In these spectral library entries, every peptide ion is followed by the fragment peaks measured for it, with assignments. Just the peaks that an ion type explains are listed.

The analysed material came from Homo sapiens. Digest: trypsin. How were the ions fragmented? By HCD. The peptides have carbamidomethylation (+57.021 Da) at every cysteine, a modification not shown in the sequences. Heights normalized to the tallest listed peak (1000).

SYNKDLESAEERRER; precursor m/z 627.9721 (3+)
m_z: 136.076; relInt: 209; annotation: imm. Y
m_z: 157.109; relInt: 59; annotation: y1-H2O
m_z: 175.119; relInt: 419; annotation: y1
m_z: 223.108; relInt: 1000; annotation: a2
m_z: 243.145; relInt: 66; annotation: internal-NK
m_z: 251.102; relInt: 239; annotation: b2
m_z: 308.686; relInt: 55; annotation: y4++
m_z: 373.207; relInt: 53; annotation: y5++
m_z: 506.594; relInt: 45; annotation: y12+++
m_z: 508.252; relInt: 53; annotation: y8-NH3++
m_z: 516.763; relInt: 98; annotation: y8++
m_z: 544.609; relInt: 91; annotation: y13+++
m_z: 581.283; relInt: 136; annotation: y9++
m_z: 621.970; relInt: 85; annotation: parent-H2O+++
m_z: 622.299; relInt: 203; annotation: parent-NH3+++
m_z: 637.825; relInt: 384; annotation: y10++
m_z: 686.330; relInt: 93; annotation: y11-H2O++
m_z: 686.827; relInt: 245; annotation: y11-NH3++
m_z: 695.339; relInt: 582; annotation: y11++
m_z: 750.379; relInt: 59; annotation: y12-H2O++
m_z: 750.875; relInt: 112; annotation: y12-NH3++
m_z: 759.385; relInt: 246; annotation: y12++
m_z: 807.398; relInt: 61; annotation: y13-H2O++
m_z: 807.895; relInt: 367; annotation: y13-NH3++
m_z: 816.408; relInt: 377; annotation: y13++
Match probability: 0.99

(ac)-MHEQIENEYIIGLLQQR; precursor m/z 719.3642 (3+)
m_z: 110.071; relInt: 20; annotation: imm. H
m_z: 136.076; relInt: 522; annotation: imm. Y
m_z: 143.117; relInt: 20; annotation: internal-IG-CO
m_z: 171.113; relInt: 20; annotation: internal-IG
m_z: 175.119; relInt: 85; annotation: y1
m_z: 199.180; relInt: 50; annotation: internal-II-CO
m_z: 226.081; relInt: 36; annotation: internal-EN-H2O
m_z: 227.175; relInt: 15; annotation: internal-II
m_z: 242.149; relInt: 34; annotation: internal-QI
m_z: 244.092; relInt: 61; annotation: internal-EN
m_z: 284.197; relInt: 48; annotation: internal-IIG
m_z: 286.148; relInt: 17; annotation: y2-NH3
m_z: 303.178; relInt: 98; annotation: y2
m_z: 311.117; relInt: 18; annotation: b2
m_z: 414.209; relInt: 20; annotation: y3-NH3
m_z: 414.259; relInt: 44; annotation: y7++
m_z: 431.235; relInt: 185; annotation: y3
m_z: 440.160; relInt: 38; annotation: b3
m_z: 462.700; relInt: 35; annotation: b7++
m_z: 527.220; relInt: 143; annotation: b8++
m_z: 527.291; relInt: 18; annotation: y4-NH3
m_z: 544.320; relInt: 265; annotation: y4
m_z: 568.218; relInt: 150; annotation: b4
m_z: 608.751; relInt: 21; annotation: b9++
m_z: 657.403; relInt: 189; annotation: y5
m_z: 681.300; relInt: 156; annotation: b5
m_z: 697.396; relInt: 63; annotation: y6-NH3
m_z: 714.424; relInt: 1000; annotation: y6
m_z: 782.347; relInt: 20; annotation: a6
m_z: 810.343; relInt: 148; annotation: b6
m_z: 827.508; relInt: 676; annotation: y7
m_z: 924.387; relInt: 129; annotation: b7
m_z: 940.595; relInt: 179; annotation: y8
m_z: 1025.431; relInt: 20; annotation: a8
m_z: 1053.429; relInt: 592; annotation: b8
m_z: 1103.662; relInt: 40; annotation: y9
m_z: 1188.501; relInt: 38; annotation: a9
m_z: 1199.471; relInt: 35; annotation: b9-NH3
m_z: 1216.493; relInt: 365; annotation: b9
m_z: 1329.575; relInt: 130; annotation: b10
Match probability: 0.99

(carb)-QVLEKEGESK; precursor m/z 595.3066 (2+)
m_z: 129.102; relInt: 516; annotation: y1-H2O
m_z: 130.086; relInt: 171; annotation: y1-NH3
m_z: 144.077; relInt: 265; annotation: a1
m_z: 147.113; relInt: 237; annotation: y1
m_z: 172.072; relInt: 1000; annotation: b1
m_z: 216.134; relInt: 77; annotation: y2-H2O
m_z: 217.082; relInt: 121; annotation: internal-ES
m_z: 234.145; relInt: 367; annotation: y2
m_z: 240.134; relInt: 183; annotation: internal-EK-H2O
m_z: 254.113; relInt: 195; annotation: b2-NH3
m_z: 258.145; relInt: 108; annotation: internal-EK
m_z: 271.140; relInt: 464; annotation: b2
m_z: 367.197; relInt: 96; annotation: b3-NH3
m_z: 384.224; relInt: 90; annotation: b3
m_z: 420.208; relInt: 287; annotation: y4
m_z: 444.208; relInt: 75; annotation: internal-EKEG
m_z: 460.239; relInt: 168; annotation: y8++
m_z: 509.773; relInt: 82; annotation: y9++
m_z: 531.242; relInt: 134; annotation: y5-H2O
m_z: 549.250; relInt: 283; annotation: y5
m_z: 586.792; relInt: 325; annotation: parent-NH3++
m_z: 659.338; relInt: 77; annotation: y6-H2O
m_z: 677.346; relInt: 514; annotation: y6
m_z: 788.376; relInt: 183; annotation: y7-H2O
m_z: 806.388; relInt: 589; annotation: y7
m_z: 901.460; relInt: 99; annotation: y8-H2O
m_z: 919.472; relInt: 751; annotation: y8
m_z: 1018.541; relInt: 364; annotation: y9
Match probability: 0.99

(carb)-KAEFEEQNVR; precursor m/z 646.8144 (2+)
m_z: 120.081; relInt: 56; annotation: imm. F
m_z: 175.119; relInt: 318; annotation: y1
m_z: 201.087; relInt: 76; annotation: internal-AE
m_z: 226.118; relInt: 104; annotation: b2-NH3
m_z: 243.145; relInt: 74; annotation: b2
m_z: 274.187; relInt: 62; annotation: y2
m_z: 354.177; relInt: 53; annotation: b3-H2O
m_z: 355.161; relInt: 139; annotation: b3-NH3
m_z: 372.187; relInt: 58; annotation: b3
m_z: 388.229; relInt: 83; annotation: y3
m_z: 502.228; relInt: 61; annotation: b4-NH3
m_z: 516.288; relInt: 209; annotation: y4
m_z: 638.300; relInt: 345; annotation: parent-NH3++
m_z: 756.361; relInt: 79; annotation: y6-H2O
m_z: 774.373; relInt: 572; annotation: y6
m_z: 921.441; relInt: 1000; annotation: y7
m_z: 1032.477; relInt: 93; annotation: y8-H2O
m_z: 1050.483; relInt: 449; annotation: y8
m_z: 1121.520; relInt: 646; annotation: y9
Match probability: 0.99

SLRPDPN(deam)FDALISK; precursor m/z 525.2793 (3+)
m_z: 120.081; relInt: 626; annotation: imm. F
m_z: 129.102; relInt: 80; annotation: y1-H2O
m_z: 130.086; relInt: 30; annotation: y1-NH3
m_z: 147.113; relInt: 117; annotation: y1
m_z: 173.129; relInt: 294; annotation: a2
m_z: 185.092; relInt: 31; annotation: internal-PD-CO
m_z: 201.123; relInt: 81; annotation: b2
m_z: 213.087; relInt: 241; annotation: internal-PD
m_z: 216.135; relInt: 38; annotation: y2-H2O
m_z: 234.145; relInt: 372; annotation: y2
m_z: 235.107; relInt: 28; annotation: internal-N(deam)F-CO
m_z: 263.103; relInt: 45; annotation: internal-N(deam)F
m_z: 285.157; relInt: 30; annotation: b5++
m_z: 300.155; relInt: 151; annotation: internal-DAL
m_z: 333.684; relInt: 36; annotation: b6++
m_z: 334.140; relInt: 124; annotation: internal-FDA
m_z: 347.228; relInt: 220; annotation: y3
m_z: 357.224; relInt: 200; annotation: b3
m_z: 369.187; relInt: 101; annotation: internal-RPD
m_z: 391.196; relInt: 34; annotation: b7++
m_z: 397.228; relInt: 26; annotation: y7++
m_z: 413.238; relInt: 28; annotation: internal-DALI
m_z: 447.224; relInt: 92; annotation: internal-FDAL
m_z: 460.313; relInt: 169; annotation: y4
m_z: 464.732; relInt: 33; annotation: b8++
m_z: 531.350; relInt: 336; annotation: y5
m_z: 569.305; relInt: 1000; annotation: b5
m_z: 646.376; relInt: 466; annotation: y6
m_z: 666.360; relInt: 39; annotation: b6
m_z: 781.385; relInt: 593; annotation: b7
m_z: 793.447; relInt: 229; annotation: y7
m_z: 908.470; relInt: 84; annotation: y8
Match probability: 0.99